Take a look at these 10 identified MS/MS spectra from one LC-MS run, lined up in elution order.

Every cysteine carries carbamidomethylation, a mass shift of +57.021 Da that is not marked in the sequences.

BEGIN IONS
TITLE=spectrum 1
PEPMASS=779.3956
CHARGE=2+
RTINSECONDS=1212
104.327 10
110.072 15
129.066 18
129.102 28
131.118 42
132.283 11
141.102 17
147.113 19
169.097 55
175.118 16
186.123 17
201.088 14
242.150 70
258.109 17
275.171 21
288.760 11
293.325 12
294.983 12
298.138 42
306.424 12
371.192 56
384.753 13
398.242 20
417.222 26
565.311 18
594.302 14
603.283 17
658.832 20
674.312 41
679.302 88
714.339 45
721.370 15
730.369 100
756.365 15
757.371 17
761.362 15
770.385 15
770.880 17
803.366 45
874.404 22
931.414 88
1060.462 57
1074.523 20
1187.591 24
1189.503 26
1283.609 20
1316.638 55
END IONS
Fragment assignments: 147.113 [y1]; 275.171 [y2]; 1074.523 [y8]; 1187.591 [y9]; 594.302 [y9^2]; 1316.638 [y10]; 658.832 [y10^2]; 242.150 [b2]; 371.192 [b3]; 1283.609 [b10]; 129.102 [y1-18]; 714.339 [y11-17^2]; 770.385 [precursor-18^2]; 770.880 [precursor-17^2]
Possible peptides:
- LQELEQQREEQK [0.90]
Calculated mass: 1556.7794 Da
Precursor mass error: -1.8 ppm
Intensity explained: 31%
Protein: A-kinase anchor protein 17A (AKAP17A, Q02040)
Stretches of unproven order: L1-Q2, E5-E10

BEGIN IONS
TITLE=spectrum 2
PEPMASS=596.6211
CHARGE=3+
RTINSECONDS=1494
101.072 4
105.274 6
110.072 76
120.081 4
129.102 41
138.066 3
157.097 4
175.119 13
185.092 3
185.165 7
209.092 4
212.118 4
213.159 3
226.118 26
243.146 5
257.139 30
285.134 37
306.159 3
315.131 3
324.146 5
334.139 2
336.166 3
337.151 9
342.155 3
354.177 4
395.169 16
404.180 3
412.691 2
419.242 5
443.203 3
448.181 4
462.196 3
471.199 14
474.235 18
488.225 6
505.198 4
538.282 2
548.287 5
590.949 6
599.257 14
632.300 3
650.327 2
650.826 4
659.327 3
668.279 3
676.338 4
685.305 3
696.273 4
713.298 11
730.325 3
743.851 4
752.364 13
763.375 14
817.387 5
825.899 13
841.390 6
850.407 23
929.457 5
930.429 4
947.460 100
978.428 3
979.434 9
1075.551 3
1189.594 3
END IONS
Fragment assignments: 175.119 [y1]; 306.159 [y2]; 419.242 [y3]; 548.287 [y4]; 676.338 [y5]; 763.375 [y6]; 850.407 [y7]; 947.460 [y8]; 474.235 [y8^2]; 1075.551 [y9]; 538.282 [y9^2]; 1189.594 [y10]; 659.327 [y11^2]; 752.364 [y13^2]; 825.899 [y14^2]; 285.134 [b2]; 342.155 [b3]; 471.199 [b4]; 599.257 [b5]; 713.298 [b6]; 841.390 [b7]; 685.305 [b12^2]; 929.457 [y8-18]; 930.429 [y8-17]; 650.327 [y11-18^2]; 650.826 [y11-17^2]; 743.851 [y13-17^2]; 817.387 [y14-17^2]; 324.146 [b3-18]; 696.273 [b6-17]; 412.691 [b7-17^2]; 257.139 [a2]; 443.203 [a4]; 590.949 [precursor-17^3]; 157.097 [int PS-28]; 185.092 [int PS]; 243.146 [int NK]; 315.131 [int GEQ]; 334.139 [int FGE]; 462.196 [int FGEQ]; 101.072 [Imm-Q]; 110.072 [Imm-H]; 120.081 [Imm-F]
Possible peptides:
- HFGEQNKPSSQEIMR [0.99]
Calculated mass: 1786.8421 Da
Precursor mass error: -0.3 ppm
Intensity explained: 75%
Protein: Pituitary-specific positive transcription factor 1 (POU1F1, P28069)
Stretches of unproven order: none

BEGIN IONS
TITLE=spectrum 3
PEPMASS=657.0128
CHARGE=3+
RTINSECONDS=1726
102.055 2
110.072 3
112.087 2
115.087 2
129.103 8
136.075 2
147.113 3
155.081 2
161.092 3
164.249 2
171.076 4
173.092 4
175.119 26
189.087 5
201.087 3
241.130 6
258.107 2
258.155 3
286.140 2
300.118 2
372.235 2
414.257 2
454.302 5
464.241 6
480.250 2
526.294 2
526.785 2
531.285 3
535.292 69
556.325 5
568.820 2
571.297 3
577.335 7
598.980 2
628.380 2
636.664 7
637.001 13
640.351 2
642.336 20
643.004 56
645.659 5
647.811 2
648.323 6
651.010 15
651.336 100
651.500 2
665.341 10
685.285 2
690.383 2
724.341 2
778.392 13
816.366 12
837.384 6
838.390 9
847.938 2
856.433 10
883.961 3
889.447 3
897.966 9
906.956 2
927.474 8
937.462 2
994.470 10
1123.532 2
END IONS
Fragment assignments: 175.119 [y1]; 816.366 [y7]; 665.341 [y11^2]; 778.392 [y13^2]; 856.433 [y14^2]; 571.297 [y14^3]; 258.155 [b2]; 414.257 [b3]; 640.351 [b5]; 577.335 [b9^2]; 690.383 [b11^2]; 897.966 [b15^2]; 241.130 [b2-17]; 568.820 [b9-17^2]; 889.447 [b15-17^2]; 651.010 [precursor-18^3]; 651.336 [precursor-17^3]; 102.055 [Imm-E]; 112.087 [Imm-R-17]
Possible peptides:
- TRRPEMLLRPESCPAR [0.90]
Calculated mass: 1968.0146 Da
Precursor mass error: +1.0 ppm
Intensity explained: 43%
Protein: Agrin (AGRN, O00468)
Stretches of unproven order: T1-R2, P4-E5, M6-R9, P10-E11, S12-A15

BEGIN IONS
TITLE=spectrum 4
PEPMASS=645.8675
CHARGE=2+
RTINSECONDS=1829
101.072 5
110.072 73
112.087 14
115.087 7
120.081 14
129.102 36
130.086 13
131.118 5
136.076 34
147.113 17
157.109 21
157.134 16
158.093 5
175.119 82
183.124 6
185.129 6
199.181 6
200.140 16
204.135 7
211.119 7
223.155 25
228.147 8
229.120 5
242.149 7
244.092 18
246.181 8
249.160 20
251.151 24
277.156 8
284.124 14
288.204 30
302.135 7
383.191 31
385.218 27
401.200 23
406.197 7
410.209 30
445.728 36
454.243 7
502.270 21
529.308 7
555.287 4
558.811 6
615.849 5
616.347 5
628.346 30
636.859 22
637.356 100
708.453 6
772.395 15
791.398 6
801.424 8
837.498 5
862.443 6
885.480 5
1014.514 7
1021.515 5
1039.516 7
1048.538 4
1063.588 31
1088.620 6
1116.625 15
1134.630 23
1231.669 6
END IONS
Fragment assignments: 175.119 [y1]; 288.204 [y2]; 708.453 [y6]; 837.498 [y7]; 1063.588 [y9]; 1134.630 [y10]; 228.147 [b2]; 454.243 [b4]; 410.209 [b7^2]; 445.728 [b8^2]; 502.270 [b9^2]; 1116.625 [b10]; 558.811 [b10^2]; 157.109 [y1-18]; 158.093 [y1-17]; 211.119 [b2-17]; 401.200 [b7-18^2]; 1088.620 [a10]; 636.859 [precursor-18^2]; 637.356 [precursor-17^2]; 157.134 [int AL-28]; 185.129 [int AL]; 229.120 [int EV]; 110.072 [Imm-H]; 112.087 [Imm-R-17]
Possible peptides:
- RAPEEVHALLR [0.99]
Calculated mass: 1289.7204 Da
Precursor mass error: +0.0 ppm
Intensity explained: 55%
Protein: Protein C-mannosyl-transferase DPY19L3 (DPY19L3, Q6ZPD9)
Stretches of unproven order: P3-E4, V6-H7

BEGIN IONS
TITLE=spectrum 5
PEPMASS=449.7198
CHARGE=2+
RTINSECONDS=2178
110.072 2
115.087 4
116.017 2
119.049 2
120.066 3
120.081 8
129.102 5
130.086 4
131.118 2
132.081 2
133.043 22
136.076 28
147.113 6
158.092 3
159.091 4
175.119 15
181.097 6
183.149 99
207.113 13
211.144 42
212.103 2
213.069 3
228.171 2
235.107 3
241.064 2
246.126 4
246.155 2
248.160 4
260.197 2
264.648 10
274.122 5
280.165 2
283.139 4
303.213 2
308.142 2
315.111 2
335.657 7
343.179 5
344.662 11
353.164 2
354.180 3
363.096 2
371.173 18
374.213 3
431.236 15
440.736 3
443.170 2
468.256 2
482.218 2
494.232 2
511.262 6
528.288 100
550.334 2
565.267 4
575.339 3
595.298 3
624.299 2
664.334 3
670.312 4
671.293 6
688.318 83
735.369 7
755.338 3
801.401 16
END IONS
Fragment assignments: 147.113 [y1]; 248.160 [y2]; 494.232 [y4]; 565.267 [y5]; 283.139 [y5^2]; 664.334 [y6]; 235.107 [b2]; 129.102 [y1-18]; 130.086 [y1-17]; 207.113 [a2]; 120.081 [Imm-F]
Possible peptides:
- SFVAMDTK [0.90]
Calculated mass: 897.4266 Da
Precursor mass error: -1.7 ppm
Intensity explained: 9%
Protein: von Willebrand factor A domain-containing protein 8 (VWA8, A3KMH1)
Stretches of unproven order: S1-F2, M5-D6

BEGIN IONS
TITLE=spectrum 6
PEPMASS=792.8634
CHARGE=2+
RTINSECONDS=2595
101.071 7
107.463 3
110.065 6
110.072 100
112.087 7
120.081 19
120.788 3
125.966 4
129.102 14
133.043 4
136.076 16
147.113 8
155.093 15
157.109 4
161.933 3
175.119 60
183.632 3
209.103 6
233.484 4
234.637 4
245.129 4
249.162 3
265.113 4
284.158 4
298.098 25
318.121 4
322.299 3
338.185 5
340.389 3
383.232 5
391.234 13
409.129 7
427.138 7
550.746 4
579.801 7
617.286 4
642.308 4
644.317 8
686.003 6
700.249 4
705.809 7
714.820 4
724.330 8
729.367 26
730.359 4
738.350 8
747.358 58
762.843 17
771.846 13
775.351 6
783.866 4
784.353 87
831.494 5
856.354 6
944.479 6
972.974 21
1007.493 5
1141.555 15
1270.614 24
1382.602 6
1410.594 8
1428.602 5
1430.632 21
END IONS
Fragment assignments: 175.119 [y1]; 338.185 [y2]; 729.367 [y5]; 579.801 [y8^2]; 644.317 [y9^2]; 724.330 [y10^2]; 298.098 [b2]; 427.138 [b3]; 700.249 [b5]; 856.354 [b6]; 550.746 [b8^2]; 1410.594 [b10]; 705.809 [b10^2]; 157.109 [y1-18]; 1141.555 [y8-17]; 1270.614 [y9-17]; 1430.632 [y10-17]; 409.129 [b3-18]; 1382.602 [a10]; 783.866 [precursor-18^2]; 784.353 [precursor-17^2]; 245.129 [int PF]; 110.072 [Imm-H]; 112.087 [Imm-R-17]; 120.081 [Imm-F]; 133.043 [Imm-C(cam)]; 136.076 [Imm-Y]
Possible peptides:
- HCELCRPFFYR [0.99]
Calculated mass: 1583.7126 Da
Precursor mass error: -0.2 ppm
Intensity explained: 63%
Protein: Laminin subunit beta-2 (LAMB2, P55268)
Stretches of unproven order: L4-C5, P7-F8

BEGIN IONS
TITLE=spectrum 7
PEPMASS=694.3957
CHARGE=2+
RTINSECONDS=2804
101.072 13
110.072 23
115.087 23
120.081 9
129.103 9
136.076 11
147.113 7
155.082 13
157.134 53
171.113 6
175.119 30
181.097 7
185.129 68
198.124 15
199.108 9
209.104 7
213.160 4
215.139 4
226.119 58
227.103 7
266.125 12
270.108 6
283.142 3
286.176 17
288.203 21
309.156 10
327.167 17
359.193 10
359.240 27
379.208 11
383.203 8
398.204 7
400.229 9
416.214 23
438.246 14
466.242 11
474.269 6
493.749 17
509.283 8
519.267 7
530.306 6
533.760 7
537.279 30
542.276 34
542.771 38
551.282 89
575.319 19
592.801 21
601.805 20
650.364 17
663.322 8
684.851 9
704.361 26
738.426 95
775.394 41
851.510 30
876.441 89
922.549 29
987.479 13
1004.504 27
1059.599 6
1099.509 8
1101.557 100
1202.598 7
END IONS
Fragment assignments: 175.119 [y1]; 400.229 [y4]; 738.426 [y8]; 851.510 [y9]; 922.549 [y10]; 1059.599 [y11]; 530.306 [y11^2]; 466.242 [b5]; 537.279 [b6]; 650.364 [b7]; 383.203 [y4-17]; 519.267 [b6-18]; 438.246 [a5]; 509.283 [a6]; 226.119 [int APG]; 266.125 [int GHA]; 379.208 [int ALGH]; 110.072 [Imm-H]
Possible peptides:
- SALGHALPVAAPGAR [0.90]
Calculated mass: 1386.7732 Da
Precursor mass error: +2.6 ppm
Intensity explained: 29%
Protein: Retbindin (RTBDN, Q9BSG5)
Stretches of unproven order: S1-G4, P8-A11, P12-A14

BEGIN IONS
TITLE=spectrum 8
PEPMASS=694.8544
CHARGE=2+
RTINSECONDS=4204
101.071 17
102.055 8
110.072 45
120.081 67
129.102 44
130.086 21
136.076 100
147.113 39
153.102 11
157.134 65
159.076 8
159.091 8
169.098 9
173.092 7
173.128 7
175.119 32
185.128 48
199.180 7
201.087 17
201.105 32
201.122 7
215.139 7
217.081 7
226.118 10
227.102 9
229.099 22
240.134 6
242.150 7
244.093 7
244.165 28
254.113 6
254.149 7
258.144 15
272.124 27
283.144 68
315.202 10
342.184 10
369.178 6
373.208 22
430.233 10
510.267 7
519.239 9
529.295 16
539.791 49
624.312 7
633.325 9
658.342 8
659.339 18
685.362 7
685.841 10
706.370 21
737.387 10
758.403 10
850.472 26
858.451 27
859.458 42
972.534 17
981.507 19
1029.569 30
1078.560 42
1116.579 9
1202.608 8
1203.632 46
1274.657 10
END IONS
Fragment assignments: 147.113 [y1]; 373.208 [y3]; 510.267 [y4]; 624.312 [y5]; 737.387 [y6]; 850.472 [y7]; 981.507 [y8]; 1078.560 [y9]; 539.791 [y9^2]; 129.102 [y1-18]; 130.086 [y1-17]; 258.144 [y2-18]; 283.144 [a2]; 685.841 [precursor-18^2]; 201.105 [int PM-28]; 227.102 [int PE]; 229.099 [int PM]; 342.184 [int PML]; 706.370 [int PMLLNH]; 102.055 [Imm-E]; 110.072 [Imm-H]; 120.081 [Imm-F]; 136.076 [Imm-Y]
Possible peptides:
- YFPMLLNHPEK [0.99]
Calculated mass: 1387.6958 Da
Precursor mass error: -1.1 ppm
Intensity explained: 52%
Protein: UDP-GlcNAc:betaGal beta-1,3-N-acetylglucosaminyltransferase 7 (B3GNT7, Q8NFL0)
Stretches of unproven order: Y1-F2, P9-E10

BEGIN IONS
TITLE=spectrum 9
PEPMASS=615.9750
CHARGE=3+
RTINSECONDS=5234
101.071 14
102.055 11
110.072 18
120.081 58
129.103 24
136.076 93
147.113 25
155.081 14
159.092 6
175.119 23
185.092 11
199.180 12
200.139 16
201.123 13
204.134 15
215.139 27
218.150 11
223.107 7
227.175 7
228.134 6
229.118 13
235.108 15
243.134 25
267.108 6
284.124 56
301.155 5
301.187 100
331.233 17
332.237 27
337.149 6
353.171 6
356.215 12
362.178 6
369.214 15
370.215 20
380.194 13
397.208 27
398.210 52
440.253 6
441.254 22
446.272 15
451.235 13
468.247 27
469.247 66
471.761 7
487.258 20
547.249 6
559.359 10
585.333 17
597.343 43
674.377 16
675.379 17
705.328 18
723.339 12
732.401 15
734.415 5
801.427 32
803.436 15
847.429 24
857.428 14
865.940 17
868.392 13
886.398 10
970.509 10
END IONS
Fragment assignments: 147.113 [y1]; 204.134 [y2]; 301.187 [y3]; 585.333 [y6]; 732.401 [y7]; 847.429 [y8]; 267.108 [b2]; 380.194 [b3]; 723.339 [b6]; 362.178 [b6^2]; 886.398 [b7]; 129.103 [y1-18]; 471.761 [y9-18^2]; 705.328 [b6-18]; 353.171 [b6-18^2]; 868.392 [b7-18]; 102.055 [a1]; 101.071 [Imm-Q]; 110.072 [Imm-H]; 120.081 [Imm-F]; 136.076 [Imm-Y]
Possible peptides:
- EHLQQSYIDFGNIPGK [0.99]
Calculated mass: 1844.9057 Da
Precursor mass error: -1.4 ppm
Intensity explained: 39%
Protein: NIPA-like protein 2 (NIPAL2, Q9H841)
Stretches of unproven order: E1-H2, Q4-S6, G11-I13

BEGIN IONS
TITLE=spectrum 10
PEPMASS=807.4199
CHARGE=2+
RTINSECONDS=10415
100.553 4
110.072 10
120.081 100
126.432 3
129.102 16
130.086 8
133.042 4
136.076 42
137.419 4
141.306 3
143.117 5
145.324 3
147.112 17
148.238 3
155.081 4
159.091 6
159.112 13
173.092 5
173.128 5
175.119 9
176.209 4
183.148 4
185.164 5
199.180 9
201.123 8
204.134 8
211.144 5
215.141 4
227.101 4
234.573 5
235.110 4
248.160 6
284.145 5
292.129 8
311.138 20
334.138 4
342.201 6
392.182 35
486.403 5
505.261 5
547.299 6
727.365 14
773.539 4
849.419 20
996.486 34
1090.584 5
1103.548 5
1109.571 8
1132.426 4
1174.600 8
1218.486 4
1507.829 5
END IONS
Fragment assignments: 175.119 [y1]; 547.299 [y4]; 849.419 [y7]; 996.486 [y8]; 1109.571 [y9]; 392.182 [b3]; 505.261 [b4]; 342.201 [int DLL]; 120.081 [Imm-F]; 136.076 [Imm-Y]
Possible peptides:
- LYDLLFTNSPFQR [0.99]
Calculated mass: 1612.8249 Da
Precursor mass error: +0.2 ppm
Intensity explained: 49%
Protein: Protein Aster-B (GRAMD1B, Q3KR37)
Stretches of unproven order: L1-D3, T7-S9, P10-Q12

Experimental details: The sample was taken from Homo sapiens. Label-free proteomic comparison of the two craniopharyngioma subtypes, adamantinomatous (ACP) and papillary (PCP), using frozen tumor tissue. Six ACP and six PCP tumors were each analysed by single-run LC-MS/MS to find subtype-associated protein changes. Sample conditions: material: tumor tissue; clinical group: adamantinomatous craniopharyngioma. Peptides were produced with trypsin as the protease. Instrument: Q Exactive Plus; fragmentation: HCD.